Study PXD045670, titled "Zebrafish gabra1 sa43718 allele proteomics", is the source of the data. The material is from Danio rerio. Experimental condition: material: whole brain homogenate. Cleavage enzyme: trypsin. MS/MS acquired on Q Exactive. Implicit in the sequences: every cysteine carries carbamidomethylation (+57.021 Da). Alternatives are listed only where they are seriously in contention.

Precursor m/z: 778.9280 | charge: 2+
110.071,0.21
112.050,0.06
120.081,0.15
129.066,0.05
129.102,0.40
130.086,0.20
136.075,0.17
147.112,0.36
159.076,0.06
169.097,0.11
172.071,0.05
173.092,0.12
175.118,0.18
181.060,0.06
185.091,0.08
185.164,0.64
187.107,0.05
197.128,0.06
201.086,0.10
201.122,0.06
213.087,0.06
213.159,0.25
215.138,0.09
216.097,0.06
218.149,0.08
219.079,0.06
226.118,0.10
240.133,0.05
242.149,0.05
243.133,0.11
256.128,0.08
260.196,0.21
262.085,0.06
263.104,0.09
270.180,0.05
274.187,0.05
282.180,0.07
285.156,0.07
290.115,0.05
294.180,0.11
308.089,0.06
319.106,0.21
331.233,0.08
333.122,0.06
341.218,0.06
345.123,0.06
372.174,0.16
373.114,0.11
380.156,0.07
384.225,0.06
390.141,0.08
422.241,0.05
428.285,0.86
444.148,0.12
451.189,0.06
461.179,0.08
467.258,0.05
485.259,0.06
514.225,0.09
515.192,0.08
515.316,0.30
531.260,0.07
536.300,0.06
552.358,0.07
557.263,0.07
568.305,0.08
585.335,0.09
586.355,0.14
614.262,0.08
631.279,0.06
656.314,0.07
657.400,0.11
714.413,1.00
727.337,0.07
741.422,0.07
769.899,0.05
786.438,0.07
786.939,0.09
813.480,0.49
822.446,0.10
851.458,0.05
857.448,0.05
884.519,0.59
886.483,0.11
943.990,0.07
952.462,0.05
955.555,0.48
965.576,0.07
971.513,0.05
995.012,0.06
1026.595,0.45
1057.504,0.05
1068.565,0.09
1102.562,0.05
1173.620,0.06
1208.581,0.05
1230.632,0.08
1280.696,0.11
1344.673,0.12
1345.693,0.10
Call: VIGNM(+15.99)AAAVGAASPALK
Certainty: firm, 99%
Modifications: oxidation on M5
Elemental formula: C67H117N19O21S
Error: +1.4 ppm
Intensity explained: 63%
Backbone bonds with an ion: 15 of 16
Taxon: Danio rerio
Precursor neutral mass: 1555.841 Da
Order not fixed by the main ion series: V1-I2
Fragment annotation: 147.112 = y1 | 260.196 = y2 | 331.233 = y3 | 428.285 = y4 | 515.316 = y5 | 586.355 = y6 | 657.400 = y7 | 714.413 = y8 | 813.480 = y9 | 884.519 = y10 | 955.555 = y11 | 1026.595 = y12 | 1173.620 = y13 | 213.159 = b2 | 270.180 = b3 | 384.225 = b4 | 531.260 = b5 | 129.102 = y1-H2O | 130.086 = y1-NH3 | 1280.696 = y15-CH4SO | 467.258 = b5-CH4SO | 514.225 = b5-NH3 | 656.314 = b7-NH3 | 727.337 = b8-NH3 | 185.164 = a2 | 129.066 = internal GA | 159.076 = internal AS | 169.097 = internal PA | 172.071 = internal GN | 185.091 = internal SP | 219.079 = internal M(+15.99)A | 242.149 = internal AAV | 256.128 = internal ASP | 262.085 = internal NM(+15.99) | 282.180 = internal PAL | 285.156 = internal IGN | 290.115 = internal M(+15.99)AA | 319.106 = internal GNM(+15.99) | 333.122 = internal NM(+15.99)A | 390.141 = internal GNM(+15.99)A